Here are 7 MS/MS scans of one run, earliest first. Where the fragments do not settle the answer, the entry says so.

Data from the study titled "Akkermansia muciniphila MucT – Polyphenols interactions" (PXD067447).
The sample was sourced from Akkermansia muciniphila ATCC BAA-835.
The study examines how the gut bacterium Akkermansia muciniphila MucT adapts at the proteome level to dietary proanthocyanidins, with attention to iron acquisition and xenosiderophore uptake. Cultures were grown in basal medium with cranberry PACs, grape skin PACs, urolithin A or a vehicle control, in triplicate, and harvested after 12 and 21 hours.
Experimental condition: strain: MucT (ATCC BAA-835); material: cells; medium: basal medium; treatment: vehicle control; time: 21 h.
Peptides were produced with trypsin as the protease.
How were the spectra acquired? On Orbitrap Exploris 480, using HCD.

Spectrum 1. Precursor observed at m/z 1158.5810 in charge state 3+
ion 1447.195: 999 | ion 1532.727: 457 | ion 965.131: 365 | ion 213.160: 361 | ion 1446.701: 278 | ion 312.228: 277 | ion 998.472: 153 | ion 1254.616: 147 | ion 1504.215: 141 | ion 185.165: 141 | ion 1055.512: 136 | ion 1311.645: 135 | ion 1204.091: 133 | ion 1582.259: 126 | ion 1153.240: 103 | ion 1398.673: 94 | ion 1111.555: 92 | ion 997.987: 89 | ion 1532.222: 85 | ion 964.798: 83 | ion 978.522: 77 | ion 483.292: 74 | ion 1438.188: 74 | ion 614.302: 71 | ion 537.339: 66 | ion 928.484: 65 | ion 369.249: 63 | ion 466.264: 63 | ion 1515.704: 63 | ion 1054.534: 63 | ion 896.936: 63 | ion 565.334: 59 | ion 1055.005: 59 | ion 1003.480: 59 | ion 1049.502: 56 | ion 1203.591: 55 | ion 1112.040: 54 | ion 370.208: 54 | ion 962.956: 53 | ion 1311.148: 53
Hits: {"VLVVGNPC[Propionamide]NTNALIAMHNASGVPSDRFFAMTR": "toss-up"}
Peak identities:
ion 1447.195: 999 (unknown) | ion 1532.727: 457 (unknown) | ion 965.131: 365 (unknown) | ion 213.160: 361 (b2) | ion 1446.701: 278 (y26++) | ion 312.228: 277 (b3) | ion 998.472: 153 (unknown) | ion 1254.616: 147 (unknown) | ion 1504.215: 141 (unknown) | ion 185.165: 141 (a2) | ion 1055.512: 136 (unknown) | ion 1311.645: 135 (y24++ isotope) | ion 1204.091: 133 (y22++ isotope) | ion 1582.259: 126 (unknown) | ion 1153.240: 103 (unknown) | ion 1398.673: 94 (unknown) | ion 1111.555: 92 (unknown) | ion 997.987: 89 (y18++) | ion 1532.222: 85 (y28++) | ion 964.798: 83 (unknown) | ion 978.522: 77 (unknown) | ion 483.292: 74 (unknown) | ion 1438.188: 74 (y26-NH3++) | ion 614.302: 71 (y10++) | ion 537.339: 66 (unknown) | ion 928.484: 65 (y7) | ion 369.249: 63 (LVVG internal) | ion 466.264: 63 (unknown) | ion 1515.704: 63 (unknown) | ion 1054.534: 63 (unknown) | ion 896.936: 63 (y16++) | ion 565.334: 59 (b6-NH3) | ion 1055.005: 59 (unknown) | ion 1003.480: 59 (unknown) | ion 1049.502: 56 (unknown) | ion 1203.591: 55 (y22++) | ion 1112.040: 54 (unknown) | ion 370.208: 54 (VVGN internal) | ion 962.956: 53 (unknown) | ion 1311.148: 53 (y24++)

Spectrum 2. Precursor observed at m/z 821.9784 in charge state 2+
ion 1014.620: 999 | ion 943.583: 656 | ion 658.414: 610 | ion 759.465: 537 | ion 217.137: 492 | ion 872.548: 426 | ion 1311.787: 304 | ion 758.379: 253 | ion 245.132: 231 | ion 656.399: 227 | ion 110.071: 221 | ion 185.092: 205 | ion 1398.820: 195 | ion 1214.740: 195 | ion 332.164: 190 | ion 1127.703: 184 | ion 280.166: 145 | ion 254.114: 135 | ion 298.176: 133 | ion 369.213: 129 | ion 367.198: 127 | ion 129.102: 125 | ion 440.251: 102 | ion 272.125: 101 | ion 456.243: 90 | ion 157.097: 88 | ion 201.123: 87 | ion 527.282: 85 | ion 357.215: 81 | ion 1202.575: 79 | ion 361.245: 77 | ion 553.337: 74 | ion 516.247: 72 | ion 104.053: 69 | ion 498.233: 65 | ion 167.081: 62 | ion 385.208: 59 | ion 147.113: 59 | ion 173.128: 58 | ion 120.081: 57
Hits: {"MISPSIAALTPSLTLK": "near certain"}
Peak identities:
ion 1014.620: 999 (y10) | ion 943.583: 656 (y9) | ion 658.414: 610 (y6) | ion 759.465: 537 (y7) | ion 217.137: 492 (a2) | ion 872.548: 426 (y8) | ion 1311.787: 304 (y13) | ion 758.379: 253 (unknown) | ion 245.132: 231 (b2) | ion 656.399: 227 (y13++) | ion 110.071: 221 (unknown) | ion 185.092: 205 (SP internal) | ion 1398.820: 195 (y14) | ion 1214.740: 195 (y12) | ion 332.164: 190 (b3) | ion 1127.703: 184 (y11) | ion 280.166: 145 (ISP-H2O internal) | ion 254.114: 135 (SPS-H2O internal) | ion 298.176: 133 (ISP internal) | ion 369.213: 129 (PSIA internal) | ion 367.198: 127 (unknown) | ion 129.102: 125 (y1-H2O) | ion 440.251: 102 (PSIAA internal) | ion 272.125: 101 (SPS internal) | ion 456.243: 90 (unknown) | ion 157.097: 88 (SP-CO internal) | ion 201.123: 87 (IS internal) | ion 527.282: 85 (unknown) | ion 357.215: 81 (AALT internal) | ion 1202.575: 79 (unknown) | ion 361.245: 77 (y3) | ion 553.337: 74 (PSIAAL internal) | ion 516.247: 72 (b5) | ion 104.053: 69 (M immonium) | ion 498.233: 65 (unknown) | ion 167.081: 62 (SP-H2O internal) | ion 385.208: 59 (ISPS internal) | ion 147.113: 59 (y1) | ion 173.128: 58 (IS-CO internal) | ion 120.081: 57 (unknown)

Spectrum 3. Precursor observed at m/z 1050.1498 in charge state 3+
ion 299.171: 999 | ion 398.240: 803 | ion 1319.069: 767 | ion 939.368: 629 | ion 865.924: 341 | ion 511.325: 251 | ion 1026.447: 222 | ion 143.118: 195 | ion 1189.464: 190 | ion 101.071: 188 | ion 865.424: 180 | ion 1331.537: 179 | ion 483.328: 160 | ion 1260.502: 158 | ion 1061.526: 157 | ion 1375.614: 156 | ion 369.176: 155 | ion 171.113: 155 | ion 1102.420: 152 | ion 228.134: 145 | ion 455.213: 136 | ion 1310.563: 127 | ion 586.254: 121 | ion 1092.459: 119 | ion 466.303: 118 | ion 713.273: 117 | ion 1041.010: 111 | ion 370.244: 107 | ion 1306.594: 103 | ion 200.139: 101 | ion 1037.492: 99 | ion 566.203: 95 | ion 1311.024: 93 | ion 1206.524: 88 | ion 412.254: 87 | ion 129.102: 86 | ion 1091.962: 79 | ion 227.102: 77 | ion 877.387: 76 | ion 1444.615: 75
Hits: unassigned

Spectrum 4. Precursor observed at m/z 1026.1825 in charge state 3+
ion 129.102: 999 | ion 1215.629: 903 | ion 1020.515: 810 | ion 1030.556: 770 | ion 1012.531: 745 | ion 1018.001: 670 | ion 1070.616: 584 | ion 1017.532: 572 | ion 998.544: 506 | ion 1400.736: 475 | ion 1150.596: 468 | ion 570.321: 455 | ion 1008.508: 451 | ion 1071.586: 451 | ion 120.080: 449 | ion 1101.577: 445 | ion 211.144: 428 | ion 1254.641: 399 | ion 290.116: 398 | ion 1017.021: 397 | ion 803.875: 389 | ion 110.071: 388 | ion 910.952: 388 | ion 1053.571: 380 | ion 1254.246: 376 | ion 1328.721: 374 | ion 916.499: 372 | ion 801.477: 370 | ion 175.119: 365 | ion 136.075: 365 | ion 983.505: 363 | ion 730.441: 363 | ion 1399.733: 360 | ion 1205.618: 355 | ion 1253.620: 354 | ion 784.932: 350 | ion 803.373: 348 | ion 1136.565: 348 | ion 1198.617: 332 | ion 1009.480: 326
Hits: {"ASETTAENALFNENLAALNANDASGAAALIK via the M+1 peak": "very likely"}
Peak identities:
ion 129.102: 999 (y1-H2O) | ion 1215.629: 903 (y13) | ion 1020.515: 810 (unknown) | ion 1030.556: 770 (y11) | ion 1012.531: 745 (y11-H2O) | ion 1018.001: 670 (unknown) | ion 1070.616: 584 (unknown) | ion 1017.532: 572 (unknown) | ion 998.544: 506 (unknown) | ion 1400.736: 475 (y15 isotope) | ion 1150.596: 468 (unknown) | ion 570.321: 455 (unknown) | ion 1008.508: 451 (unknown) | ion 1071.586: 451 (unknown) | ion 120.080: 449 (F immonium) | ion 1101.577: 445 (y12) | ion 211.144: 428 (unknown) | ion 1254.641: 399 (unknown) | ion 290.116: 398 (unknown) | ion 1017.021: 397 (unknown) | ion 803.875: 389 (unknown) | ion 110.071: 388 (unknown) | ion 910.952: 388 (unknown) | ion 1053.571: 380 (unknown) | ion 1254.246: 376 (unknown) | ion 1328.721: 374 (y14) | ion 916.499: 372 (y10) | ion 801.477: 370 (y9) | ion 175.119: 365 (unknown) | ion 136.075: 365 (unknown) | ion 983.505: 363 (unknown) | ion 730.441: 363 (y8) | ion 1399.733: 360 (y15) | ion 1205.618: 355 (unknown) | ion 1253.620: 354 (unknown) | ion 784.932: 350 (unknown) | ion 803.373: 348 (unknown) | ion 1136.565: 348 (unknown) | ion 1198.617: 332 (y13-NH3) | ion 1009.480: 326 (unknown)

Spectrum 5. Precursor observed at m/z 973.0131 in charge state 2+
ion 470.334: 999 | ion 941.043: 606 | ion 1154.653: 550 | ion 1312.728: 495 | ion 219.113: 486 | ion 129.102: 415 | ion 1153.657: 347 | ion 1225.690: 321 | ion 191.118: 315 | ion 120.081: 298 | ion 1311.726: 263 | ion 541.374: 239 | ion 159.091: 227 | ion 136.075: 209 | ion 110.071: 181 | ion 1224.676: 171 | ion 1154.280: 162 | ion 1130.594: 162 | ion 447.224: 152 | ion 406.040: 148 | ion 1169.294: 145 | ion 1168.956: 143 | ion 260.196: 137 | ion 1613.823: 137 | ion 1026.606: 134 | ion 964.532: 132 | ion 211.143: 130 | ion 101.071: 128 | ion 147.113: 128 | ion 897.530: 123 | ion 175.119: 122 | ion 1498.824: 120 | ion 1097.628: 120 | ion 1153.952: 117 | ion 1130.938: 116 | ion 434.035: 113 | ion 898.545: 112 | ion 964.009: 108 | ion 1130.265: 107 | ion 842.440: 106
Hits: {"AFIDWSAGAQ[Deamidated]ENLAPLLK": "likely", "AFIDWSAGAQEN[Deamidated]LAPLLK": "long shot", "AFIDWSAGAQENLAPLLK via the M+1 peak": "long shot"}
Peak identities, taking the likeliest candidate:
ion 470.334: 999 (y4) | ion 941.043: 606 (unknown) | ion 1154.653: 550 (y11) | ion 1312.728: 495 (y13) | ion 219.113: 486 (b2) | ion 129.102: 415 (y1-H2O) | ion 1153.657: 347 (unknown) | ion 1225.690: 321 (y12) | ion 191.118: 315 (a2) | ion 120.081: 298 (F immonium) | ion 1311.726: 263 (unknown) | ion 541.374: 239 (y5) | ion 159.091: 227 (W immonium) | ion 136.075: 209 (unknown) | ion 110.071: 181 (unknown) | ion 1224.676: 171 (unknown) | ion 1154.280: 162 (unknown) | ion 1130.594: 162 (unknown) | ion 447.224: 152 (b4) | ion 406.040: 148 (unknown) | ion 1169.294: 145 (unknown) | ion 1168.956: 143 (unknown) | ion 260.196: 137 (y2) | ion 1613.823: 137 (y15) | ion 1026.606: 134 (unknown) | ion 964.532: 132 (unknown) | ion 211.143: 130 (PL internal) | ion 101.071: 128 (unknown) | ion 147.113: 128 (y1) | ion 897.530: 123 (y8) | ion 175.119: 122 (unknown) | ion 1498.824: 120 (unknown) | ion 1097.628: 120 (y10) | ion 1153.952: 117 (unknown) | ion 1130.938: 116 (unknown) | ion 434.035: 113 (unknown) | ion 898.545: 112 (unknown) | ion 964.009: 108 (parent-H2O++) | ion 1130.265: 107 (unknown) | ion 842.440: 106 (unknown)

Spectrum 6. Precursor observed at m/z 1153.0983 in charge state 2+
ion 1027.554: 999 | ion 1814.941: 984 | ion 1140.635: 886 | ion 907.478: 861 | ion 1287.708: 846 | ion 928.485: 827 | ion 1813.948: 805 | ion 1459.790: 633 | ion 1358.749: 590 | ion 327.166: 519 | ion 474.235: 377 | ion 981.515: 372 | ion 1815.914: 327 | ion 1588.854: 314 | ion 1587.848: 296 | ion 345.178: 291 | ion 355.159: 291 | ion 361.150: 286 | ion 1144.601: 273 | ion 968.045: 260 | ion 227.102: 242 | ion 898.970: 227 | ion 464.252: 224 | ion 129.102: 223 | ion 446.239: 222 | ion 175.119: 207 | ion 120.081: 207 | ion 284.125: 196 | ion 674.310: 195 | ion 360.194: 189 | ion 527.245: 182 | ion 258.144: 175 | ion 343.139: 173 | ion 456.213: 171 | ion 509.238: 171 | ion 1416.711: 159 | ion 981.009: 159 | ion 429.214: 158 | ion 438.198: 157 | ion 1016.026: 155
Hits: {"SGISFPEGATAFLVNGN[Ammonia-loss]SSLVVR": "long shot", "SGISFPEGATAFLVN[Ammonia-loss]GNSSLVVR": "long shot"}
Peak identities, taking the likeliest candidate:
ion 1027.554: 999 (y10) | ion 1814.941: 984 (y18 isotope) | ion 1140.635: 886 (y11) | ion 907.478: 861 (y18++) | ion 1287.708: 846 (y12) | ion 928.485: 827 (y9) | ion 1813.948: 805 (y18) | ion 1459.790: 633 (y14) | ion 1358.749: 590 (y13) | ion 327.166: 519 (b4-H2O) | ion 474.235: 377 (b5-H2O) | ion 981.515: 372 (unknown) | ion 1815.914: 327 (unknown) | ion 1588.854: 314 (y16 isotope) | ion 1587.848: 296 (y16) | ion 345.178: 291 (b4) | ion 355.159: 291 (PEGA internal) | ion 361.150: 286 (unknown) | ion 1144.601: 273 (unknown) | ion 968.045: 260 (unknown) | ion 227.102: 242 (PE internal) | ion 898.970: 227 (y18-NH3++) | ion 464.252: 224 (unknown) | ion 129.102: 223 (unknown) | ion 446.239: 222 (unknown) | ion 175.119: 207 (y1) | ion 120.081: 207 (F immonium) | ion 284.125: 196 (PEG internal) | ion 674.310: 195 (unknown) | ion 360.194: 189 (unknown) | ion 527.245: 182 (PEGATA internal) | ion 258.144: 175 (b3) | ion 343.139: 173 (unknown) | ion 456.213: 171 (unknown) | ion 509.238: 171 (unknown) | ion 1416.711: 159 (unknown) | ion 981.009: 159 (y19++) | ion 429.214: 158 (unknown) | ion 438.198: 157 (unknown) | ion 1016.026: 155 (unknown)

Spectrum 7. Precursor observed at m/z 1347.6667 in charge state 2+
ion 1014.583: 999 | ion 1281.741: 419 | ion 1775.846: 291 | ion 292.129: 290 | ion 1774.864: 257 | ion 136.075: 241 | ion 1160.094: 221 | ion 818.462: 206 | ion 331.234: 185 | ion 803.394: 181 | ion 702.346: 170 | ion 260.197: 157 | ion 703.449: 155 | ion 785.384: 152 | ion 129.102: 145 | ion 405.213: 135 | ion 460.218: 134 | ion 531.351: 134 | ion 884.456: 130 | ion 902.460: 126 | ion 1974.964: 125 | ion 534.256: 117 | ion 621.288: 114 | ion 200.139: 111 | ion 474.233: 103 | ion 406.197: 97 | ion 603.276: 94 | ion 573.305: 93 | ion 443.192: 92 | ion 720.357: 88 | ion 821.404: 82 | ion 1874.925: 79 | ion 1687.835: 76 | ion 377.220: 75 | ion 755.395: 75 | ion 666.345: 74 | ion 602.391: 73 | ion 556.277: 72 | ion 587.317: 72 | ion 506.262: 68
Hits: {"GAYIESVTVS[Dehydrated]CAM[Oxidation]CPGLPVDTASIAKL": "toss-up", "GAYIESVT[Dehydrated]VSCAM[Oxidation]CPGLPVDTASIAKL": "long shot"}
Peak identities, taking the likeliest candidate:
ion 1014.583: 999 (y10) | ion 1281.741: 419 (y13) | ion 1775.846: 291 (unknown) | ion 292.129: 290 (b3) | ion 1774.864: 257 (y18) | ion 136.075: 241 (Y immonium) | ion 1160.094: 221 (unknown) | ion 818.462: 206 (y8) | ion 331.234: 185 (y3) | ion 803.394: 181 (b8-H2O) | ion 702.346: 170 (b7-H2O) | ion 260.197: 157 (y2) | ion 703.449: 155 (unknown) | ion 785.384: 152 (unknown) | ion 129.102: 145 (unknown) | ion 405.213: 135 (b4) | ion 460.218: 134 (unknown) | ion 531.351: 134 (y5) | ion 884.456: 130 (unknown) | ion 902.460: 126 (b9-H2O) | ion 1974.964: 125 (y20) | ion 534.256: 117 (b5) | ion 621.288: 114 (b6) | ion 200.139: 111 (AK internal) | ion 474.233: 103 (unknown) | ion 406.197: 97 (YIE internal) | ion 603.276: 94 (b6-H2O) | ion 573.305: 93 (unknown) | ion 443.192: 92 (unknown) | ion 720.357: 88 (b7) | ion 821.404: 82 (b8) | ion 1874.925: 79 (unknown) | ion 1687.835: 76 (y17-H2O) | ion 377.220: 75 (a4) | ion 755.395: 75 (unknown) | ion 666.345: 74 (unknown) | ion 602.391: 73 (y6) | ion 556.277: 72 (unknown) | ion 587.317: 72 (unknown) | ion 506.262: 68 (a5)